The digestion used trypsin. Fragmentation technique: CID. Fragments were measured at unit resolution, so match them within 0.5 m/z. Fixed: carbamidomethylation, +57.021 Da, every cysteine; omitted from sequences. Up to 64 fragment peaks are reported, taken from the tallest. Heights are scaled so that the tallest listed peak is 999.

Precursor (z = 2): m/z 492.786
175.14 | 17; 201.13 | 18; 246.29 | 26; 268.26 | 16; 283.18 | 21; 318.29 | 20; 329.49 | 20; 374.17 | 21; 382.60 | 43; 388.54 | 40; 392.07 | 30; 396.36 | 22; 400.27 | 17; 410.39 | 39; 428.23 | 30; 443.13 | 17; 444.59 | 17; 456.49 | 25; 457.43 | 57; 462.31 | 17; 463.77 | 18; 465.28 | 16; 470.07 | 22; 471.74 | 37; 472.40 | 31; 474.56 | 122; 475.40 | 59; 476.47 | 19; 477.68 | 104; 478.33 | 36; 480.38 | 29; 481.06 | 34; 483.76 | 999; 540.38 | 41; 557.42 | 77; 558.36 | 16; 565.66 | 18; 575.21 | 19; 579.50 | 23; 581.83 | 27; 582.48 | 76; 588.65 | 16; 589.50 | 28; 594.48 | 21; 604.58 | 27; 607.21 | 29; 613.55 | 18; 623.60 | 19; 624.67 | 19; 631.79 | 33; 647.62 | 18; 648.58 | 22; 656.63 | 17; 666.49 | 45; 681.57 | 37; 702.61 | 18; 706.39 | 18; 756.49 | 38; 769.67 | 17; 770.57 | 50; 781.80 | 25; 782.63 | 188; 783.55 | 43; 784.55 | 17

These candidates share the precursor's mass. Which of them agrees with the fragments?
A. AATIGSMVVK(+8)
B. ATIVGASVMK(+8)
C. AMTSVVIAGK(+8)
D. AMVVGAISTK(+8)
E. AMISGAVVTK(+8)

Option C. For the b and y ions, the match counts are 1 for A, 2 for B, 9 for C, 4 for D and 4 for E.

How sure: very high, 98%
Fragment assignments:
ion	m/z
y3+	283.18
y4+	396.36
y5-NH3+	478.33
precursor-H2O++	483.76
b6+	589.50
y6+	594.48
y7+	681.57
y8+	782.63
y8+ M+1	783.55